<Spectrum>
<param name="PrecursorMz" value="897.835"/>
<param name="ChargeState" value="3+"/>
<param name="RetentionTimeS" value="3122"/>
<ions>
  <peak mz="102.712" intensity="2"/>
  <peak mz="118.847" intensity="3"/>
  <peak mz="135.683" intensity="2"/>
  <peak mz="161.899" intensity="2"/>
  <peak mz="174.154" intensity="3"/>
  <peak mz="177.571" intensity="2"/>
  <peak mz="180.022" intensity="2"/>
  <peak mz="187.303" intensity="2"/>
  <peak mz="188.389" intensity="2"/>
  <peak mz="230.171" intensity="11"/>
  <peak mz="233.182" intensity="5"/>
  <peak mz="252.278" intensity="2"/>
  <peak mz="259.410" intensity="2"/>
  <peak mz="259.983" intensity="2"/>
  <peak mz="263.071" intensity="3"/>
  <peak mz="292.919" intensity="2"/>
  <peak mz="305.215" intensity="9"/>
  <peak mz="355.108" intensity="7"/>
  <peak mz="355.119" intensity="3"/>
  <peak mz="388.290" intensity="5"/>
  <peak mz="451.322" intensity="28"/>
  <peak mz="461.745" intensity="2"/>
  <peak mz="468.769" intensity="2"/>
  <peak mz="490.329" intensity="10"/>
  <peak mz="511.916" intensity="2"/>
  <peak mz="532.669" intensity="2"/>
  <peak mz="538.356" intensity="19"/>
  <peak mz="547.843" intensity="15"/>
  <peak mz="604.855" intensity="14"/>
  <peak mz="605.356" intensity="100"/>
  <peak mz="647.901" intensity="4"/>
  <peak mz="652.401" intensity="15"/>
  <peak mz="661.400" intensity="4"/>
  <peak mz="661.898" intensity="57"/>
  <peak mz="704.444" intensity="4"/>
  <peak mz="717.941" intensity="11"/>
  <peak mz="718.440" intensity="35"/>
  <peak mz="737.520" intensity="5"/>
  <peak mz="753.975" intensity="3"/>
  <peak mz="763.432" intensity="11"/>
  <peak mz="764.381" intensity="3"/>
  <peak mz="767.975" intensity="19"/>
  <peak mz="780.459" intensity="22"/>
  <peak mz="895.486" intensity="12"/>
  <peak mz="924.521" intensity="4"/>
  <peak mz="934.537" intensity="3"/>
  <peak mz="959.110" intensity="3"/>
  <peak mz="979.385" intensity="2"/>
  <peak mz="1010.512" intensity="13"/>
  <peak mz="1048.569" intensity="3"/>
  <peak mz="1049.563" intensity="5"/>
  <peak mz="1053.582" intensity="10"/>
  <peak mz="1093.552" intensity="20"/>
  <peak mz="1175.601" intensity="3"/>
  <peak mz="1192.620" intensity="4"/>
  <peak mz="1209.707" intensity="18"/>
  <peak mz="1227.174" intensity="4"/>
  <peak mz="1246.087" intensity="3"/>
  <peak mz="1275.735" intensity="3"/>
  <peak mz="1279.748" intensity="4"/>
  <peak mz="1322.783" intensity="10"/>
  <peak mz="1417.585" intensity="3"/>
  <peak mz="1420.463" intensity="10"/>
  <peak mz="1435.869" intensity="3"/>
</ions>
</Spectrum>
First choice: [+304.2071]-K[+304.2071]LEDDILVM[+15.9949]DDQNSK[+304.2071] - 99%
Elemental formula: C97[13C]21H198N22[15N]6O39S
Calculated monoisotopic mass: 2690.4618 Da
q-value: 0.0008
Source protein: Myosin-11 (Myh11, O08638)
Location: 982-996
Measured neutral mass: 2690.483 Da
Fragment ions: {"y1": 451.32, "y2": 538.36, "y3": 652.40, "y4": 780.46, "y5": 895.49, "y6": 1010.51, "b1": 737.52, "b3²⁺": 490.33, "b4²⁺": 547.84, "b5": 1209.71, "b5²⁺": 605.36, "b6": 1322.78, "b6²⁺": 661.90, "b7": 1435.87, "b7²⁺": 718.44, "b8²⁺": 767.98, "y4-NH3": 763.43, "y7-CH4SO": 1093.55, "y8-CH4SO": 1192.62, "int(M[+15.9949]D)": 263.07, "whole tag": 305.22}

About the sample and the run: Taxonomy: Mus musculus. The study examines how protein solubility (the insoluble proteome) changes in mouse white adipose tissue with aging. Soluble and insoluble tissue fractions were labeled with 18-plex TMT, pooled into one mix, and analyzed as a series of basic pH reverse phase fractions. Recorded for this sample: run type: fraction series; material: white adipose tissue; fraction: basic pH reverse phase fraction 26. Cleavage enzyme: trypsin. These are HCD spectra acquired on Q Exactive HF.